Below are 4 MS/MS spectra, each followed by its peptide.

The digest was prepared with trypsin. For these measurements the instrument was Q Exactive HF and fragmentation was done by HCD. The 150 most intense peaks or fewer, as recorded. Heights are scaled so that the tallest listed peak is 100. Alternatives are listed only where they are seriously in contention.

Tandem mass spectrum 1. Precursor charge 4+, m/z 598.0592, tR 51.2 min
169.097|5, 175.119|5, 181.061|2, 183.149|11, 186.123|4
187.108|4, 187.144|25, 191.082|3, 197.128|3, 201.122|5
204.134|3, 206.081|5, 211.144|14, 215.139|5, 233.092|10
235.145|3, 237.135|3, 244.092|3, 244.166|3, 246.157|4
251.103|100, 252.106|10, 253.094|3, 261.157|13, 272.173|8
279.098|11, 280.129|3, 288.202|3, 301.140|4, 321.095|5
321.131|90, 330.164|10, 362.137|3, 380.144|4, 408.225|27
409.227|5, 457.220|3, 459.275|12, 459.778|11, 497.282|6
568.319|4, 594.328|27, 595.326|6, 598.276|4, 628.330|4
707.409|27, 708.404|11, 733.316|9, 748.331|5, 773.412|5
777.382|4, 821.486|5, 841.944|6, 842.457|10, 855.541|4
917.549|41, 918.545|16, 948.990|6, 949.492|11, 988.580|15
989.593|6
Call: DYTLDVHDEQGKAPLLSVFGGK (very strong, 99%)
Modifications: none; Calculated mass: 2388.1961 Da; Precursor mass error: +4.8 ppm; Share of listed intensity explained: 66%
Peak assignments: 169.097 (AP internal); 183.149 (PL-CO internal); 186.123 (y2-H2O); 187.108 (y2-NH3); 187.144 (TL-CO internal); 197.128 (TL-H2O internal); 201.122 (LS internal); 204.134 (y2); 211.144 (PL internal); 215.139 (TL internal); 237.135 (VH internal); 251.103 (a2); 252.106 (a2 isotope); 253.094 (HD internal); 261.157 (y3); 279.098 (b2); 330.164 (TLD internal); 362.137 (b3-H2O); 380.144 (b3); 408.225 (y4); 409.227 (y4 isotope); 459.275 (y9(2+)); 459.778 (y9(2+) isotope); 594.328 (y6); 595.326 (y6 isotope); 707.409 (y7); 773.412 (y15(2+)); 841.944 (y16(2+)); 917.549 (y9); 918.545 (y9 isotope); 948.990 (y18(2+)); 949.492 (y18(2+) isotope); 988.580 (y10)

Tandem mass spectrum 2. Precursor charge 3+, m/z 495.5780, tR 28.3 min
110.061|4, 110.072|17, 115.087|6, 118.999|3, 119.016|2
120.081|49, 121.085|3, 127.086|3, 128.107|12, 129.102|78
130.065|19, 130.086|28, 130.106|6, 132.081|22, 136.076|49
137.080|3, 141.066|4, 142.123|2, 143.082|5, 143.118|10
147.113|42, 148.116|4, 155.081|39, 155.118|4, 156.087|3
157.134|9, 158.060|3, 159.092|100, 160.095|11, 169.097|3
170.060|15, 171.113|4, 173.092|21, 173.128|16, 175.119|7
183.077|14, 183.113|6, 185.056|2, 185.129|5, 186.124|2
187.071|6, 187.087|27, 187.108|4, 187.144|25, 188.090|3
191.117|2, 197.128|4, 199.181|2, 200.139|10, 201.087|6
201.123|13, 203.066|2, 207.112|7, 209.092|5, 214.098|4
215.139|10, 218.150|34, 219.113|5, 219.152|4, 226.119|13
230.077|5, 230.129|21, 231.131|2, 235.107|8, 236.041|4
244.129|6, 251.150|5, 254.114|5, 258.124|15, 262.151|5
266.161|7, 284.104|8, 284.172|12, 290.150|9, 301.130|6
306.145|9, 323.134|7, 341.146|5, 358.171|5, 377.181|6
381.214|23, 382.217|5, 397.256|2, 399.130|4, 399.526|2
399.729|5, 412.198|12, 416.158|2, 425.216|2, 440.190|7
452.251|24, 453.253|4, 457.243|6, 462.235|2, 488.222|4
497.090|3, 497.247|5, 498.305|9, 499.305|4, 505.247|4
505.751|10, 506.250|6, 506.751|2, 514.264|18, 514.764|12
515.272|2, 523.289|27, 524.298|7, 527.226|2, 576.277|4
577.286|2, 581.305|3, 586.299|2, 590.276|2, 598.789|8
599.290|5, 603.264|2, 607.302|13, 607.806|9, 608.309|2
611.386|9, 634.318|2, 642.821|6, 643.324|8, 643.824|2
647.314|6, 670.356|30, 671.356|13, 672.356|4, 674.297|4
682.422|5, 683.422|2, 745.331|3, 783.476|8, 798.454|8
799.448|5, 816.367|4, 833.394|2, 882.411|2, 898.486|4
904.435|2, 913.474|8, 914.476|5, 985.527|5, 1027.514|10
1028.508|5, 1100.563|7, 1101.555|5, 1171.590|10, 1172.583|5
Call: EAAWNDKFAAYAK (very strong, 99%)
Modifications: none; Calculated mass: 1483.7096 Da; Precursor mass error: +1.7 ppm; Share of listed intensity explained: 62%
Peak assignments: 115.087 (AA-CO internal); 120.081 (F immonium); 121.085 (F immonium isotope); 129.102 (y1-H2O); 130.086 (y1-NH3); 130.106 (y1-H2O isotope); 136.076 (Y immonium); 137.080 (Y immonium isotope); 143.082 (AA internal); 147.113 (y1); 148.116 (y1 isotope); 159.092 (W immonium); 160.095 (W immonium isotope); 173.092 (a2); 183.077 (b2-H2O); 191.117 (FA-CO internal); 200.139 (y2-H2O); 201.087 (b2); 201.123 (y2-NH3); 207.112 (AY-CO internal); 218.150 (y2); 219.113 (FA internal); 219.152 (y2 isotope); 230.077 (ND internal); 230.129 (AW-CO internal); 231.131 (AW-CO internal isotope); 235.107 (AY internal); 244.129 (a3); 254.114 (b3-H2O); 258.124 (AW internal); 262.151 (y5(2+)); 290.150 (FAA internal); 301.130 (WN internal); 306.145 (AAY internal); 358.171 (NDK internal); 377.181 (AAYA internal); 381.214 (y3); 382.217 (y3 isotope); 399.729 (y7(2+)); 416.158 (WND internal); 440.190 (b4-H2O); 452.251 (y4); 453.253 (y4 isotope); 457.243 (y8(2+)); 462.235 (DKFA internal); 505.751 (y9-NH3(2+)); 506.250 (y9-NH3(2+) isotope); 506.751 (y9-NH3(2+) 2nd isotope); 514.264 (y9(2+)); 514.764 (y9(2+) isotope); 523.289 (y5); 598.789 (y10-NH3(2+)); 599.290 (y10-NH3(2+) isotope); 607.302 (y10(2+)); 607.806 (y10(2+) isotope); 608.309 (y10(2+) 2nd isotope); 642.821 (y11(2+)); 643.324 (y11(2+) isotope); 643.824 (y11(2+) 2nd isotope); 670.356 (y6); 671.356 (y6 isotope); 672.356 (y6 2nd isotope); 798.454 (y7); 913.474 (y8); 914.476 (y8 isotope); 1027.514 (y9)

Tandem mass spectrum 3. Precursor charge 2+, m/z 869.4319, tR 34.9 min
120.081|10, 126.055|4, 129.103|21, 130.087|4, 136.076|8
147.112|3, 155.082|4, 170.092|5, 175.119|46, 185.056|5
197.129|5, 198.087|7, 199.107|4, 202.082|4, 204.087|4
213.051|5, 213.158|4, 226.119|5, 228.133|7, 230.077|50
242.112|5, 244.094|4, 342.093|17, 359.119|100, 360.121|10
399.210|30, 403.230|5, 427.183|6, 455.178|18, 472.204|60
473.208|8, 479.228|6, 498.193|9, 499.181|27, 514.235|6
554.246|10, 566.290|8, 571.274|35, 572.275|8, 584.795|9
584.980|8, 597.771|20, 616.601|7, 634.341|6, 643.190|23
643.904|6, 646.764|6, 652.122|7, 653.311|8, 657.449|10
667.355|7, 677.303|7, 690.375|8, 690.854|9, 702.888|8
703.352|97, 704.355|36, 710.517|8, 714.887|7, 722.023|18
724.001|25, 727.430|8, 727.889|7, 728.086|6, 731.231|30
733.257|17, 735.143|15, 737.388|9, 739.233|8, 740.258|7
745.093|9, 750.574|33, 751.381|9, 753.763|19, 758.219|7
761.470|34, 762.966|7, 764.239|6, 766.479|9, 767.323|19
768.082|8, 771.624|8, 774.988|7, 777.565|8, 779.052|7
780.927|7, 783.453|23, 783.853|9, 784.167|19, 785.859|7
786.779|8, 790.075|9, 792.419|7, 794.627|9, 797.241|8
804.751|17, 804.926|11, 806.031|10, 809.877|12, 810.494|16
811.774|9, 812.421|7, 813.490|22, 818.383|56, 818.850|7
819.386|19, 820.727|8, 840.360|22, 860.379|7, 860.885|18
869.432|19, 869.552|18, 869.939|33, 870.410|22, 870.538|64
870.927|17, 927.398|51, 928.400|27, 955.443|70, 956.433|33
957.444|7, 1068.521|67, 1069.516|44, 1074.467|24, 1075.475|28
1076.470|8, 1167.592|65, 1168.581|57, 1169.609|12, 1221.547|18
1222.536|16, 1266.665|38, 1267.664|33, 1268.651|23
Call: DNELVVLHDHYLDR (very strong, 99%)
Modifications: none; Calculated mass: 1736.8482 Da; Precursor mass error: +0.6 ppm; Share of listed intensity explained: 42%
Peak assignments: 136.076 (Y immonium); 175.119 (y1); 202.082 (a2); 213.051 (b2-NH3); 230.077 (b2); 244.094 (NE internal); 342.093 (b3-NH3); 359.119 (b3); 360.121 (b3 isotope); 403.230 (y3); 455.178 (b4-NH3); 472.204 (b4); 473.208 (b4 isotope); 554.246 (b5-NH3); 566.290 (y4); 571.274 (b5); 572.275 (b5 isotope); 653.311 (b6-NH3); 690.375 (y11(2+)); 703.352 (y5); 704.355 (y5 isotope); 818.383 (y6); 819.386 (y6 isotope); 869.432 (precursor(2+)); 869.939 (precursor(2+) isotope); 955.443 (y7); 1068.521 (y8); 1069.516 (y8 isotope); 1167.592 (y9); 1266.665 (y10); 1267.664 (y10 isotope)

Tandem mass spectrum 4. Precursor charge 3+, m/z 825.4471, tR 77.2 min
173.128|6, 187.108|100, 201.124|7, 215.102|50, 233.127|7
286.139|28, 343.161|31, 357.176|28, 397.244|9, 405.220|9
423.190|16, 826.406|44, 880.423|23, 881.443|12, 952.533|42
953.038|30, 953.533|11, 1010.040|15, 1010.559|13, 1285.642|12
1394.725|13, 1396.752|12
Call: DVAGIDPVSLIAFDKVVMTADAVK (strong, 90%)
Modifications: none; Calculated mass: 2473.3138 Da; Precursor mass error: +2.3 ppm; Share of listed intensity explained: 71%
Peak assignments: 173.128 (SL-CO internal); 187.108 (a2); 201.124 (SL internal); 215.102 (b2); 286.139 (b3); 343.161 (b4); 357.176 (AGID internal); 397.244 (PVSL internal); 952.533 (y18(2+)); 953.038 (y18(2+) isotope); 953.533 (y18(2+) 2nd isotope); 1010.040 (y19(2+)); 1394.725 (y13)